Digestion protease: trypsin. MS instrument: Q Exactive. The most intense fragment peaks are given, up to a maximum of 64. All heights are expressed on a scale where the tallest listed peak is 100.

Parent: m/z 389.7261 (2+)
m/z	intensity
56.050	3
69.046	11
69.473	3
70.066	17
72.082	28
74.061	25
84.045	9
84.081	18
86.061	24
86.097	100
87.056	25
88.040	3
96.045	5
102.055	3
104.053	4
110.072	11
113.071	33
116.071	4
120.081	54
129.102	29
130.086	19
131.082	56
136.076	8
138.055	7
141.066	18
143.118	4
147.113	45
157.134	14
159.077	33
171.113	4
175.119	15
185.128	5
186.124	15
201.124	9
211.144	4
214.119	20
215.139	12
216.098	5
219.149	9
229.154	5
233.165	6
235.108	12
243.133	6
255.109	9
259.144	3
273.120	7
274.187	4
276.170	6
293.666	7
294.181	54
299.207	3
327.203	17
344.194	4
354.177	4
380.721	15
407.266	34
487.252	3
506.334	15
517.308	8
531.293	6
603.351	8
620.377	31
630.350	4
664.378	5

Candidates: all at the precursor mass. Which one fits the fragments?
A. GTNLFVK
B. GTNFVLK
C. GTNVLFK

The peptide is GTNVLFK (C).

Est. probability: 99%
Matched peaks:
imm. L/I	86.097
a2	131.082
y2	294.181
imm. F	120.081
y1	147.113
y3	407.266
b2	159.077
y5	620.377
y1-H2O	129.102
imm. V	72.082
imm. N	87.056
imm. T	74.061
internal NV	214.119
y1-NH3	130.086
imm. K-NH3	84.081
b2-H2O	141.066
internal NVL	327.203
parent-H2O++	380.721
y4	506.334
internal NV-CO	186.124
b3-H2O	255.109
y5-NH3	603.351
b3	273.120
y2-H2O	276.170
internal TN	216.098
b4-H2O	354.177